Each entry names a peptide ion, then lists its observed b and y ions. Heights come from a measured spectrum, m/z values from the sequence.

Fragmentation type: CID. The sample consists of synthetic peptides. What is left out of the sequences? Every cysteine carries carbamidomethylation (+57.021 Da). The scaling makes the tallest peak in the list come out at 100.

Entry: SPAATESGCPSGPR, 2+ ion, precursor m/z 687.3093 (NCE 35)
256.129	16 b3
272.172	5 y2
327.166	17 b4
329.193	10 y3
416.225	4 y4
428.214	12 b5
513.278	100 y5
524.230	4 y10^2+
557.257	20 b6
559.748	2 y11^2+
595.267	5 y12^2+
644.289	28 b7
673.309	21 y6
701.310	4 b8
730.330	56 y7
817.362	84 y8
861.341	30 b9
946.405	51 y9
1045.426	8 b11
1047.452	69 y10
1102.447	4 b12
1118.490	23 y11
1189.527	9 y12
1199.500	1 b13

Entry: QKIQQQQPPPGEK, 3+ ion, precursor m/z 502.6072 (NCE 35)
257.161	2 b2
312.671	33 y6^2+
313.685	2 b5^2+
370.245	7 b3
376.701	5 y7^2+
377.714	14 b6^2+
430.230	2 y4
440.730	7 y8^2+
441.743	55 b7^2+
490.270	5 b8^2+
498.303	2 b4
527.282	7 y5
568.788	2 y10^2+
624.335	100 y6
625.330	64 y11^2+
626.362	17 b5
680.354	2 b12^2+
752.394	7 y7
754.421	7 b6
882.479	5 b7

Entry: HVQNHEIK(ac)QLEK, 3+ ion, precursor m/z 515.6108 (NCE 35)
147.113	6 y1
183.100	2 b3^2+
237.135	27 b2
240.122	10 b4^2+
259.153	2 y4^2+
276.155	9 y2
308.651	34 b5^2+
344.205	4 y5^2+
365.193	6 b3
373.172	100 b6^2+
389.239	14 y3
400.747	13 y6^2+
429.714	24 b7^2+
465.269	11 y7^2+
479.236	30 b4
533.798	16 y8^2+
578.797	50 b9^2+
590.820	13 y9^2+
616.295	27 b5
635.339	39 b10^2+
654.849	43 y10^2+
687.404	53 y5
699.860	44 b11^2+
704.383	73 y11^2+
745.338	19 b6
800.488	66 y6
858.422	7 b7
929.530	27 y7
1028.527	3 b8
1066.589	1 y8
1180.632	1 y9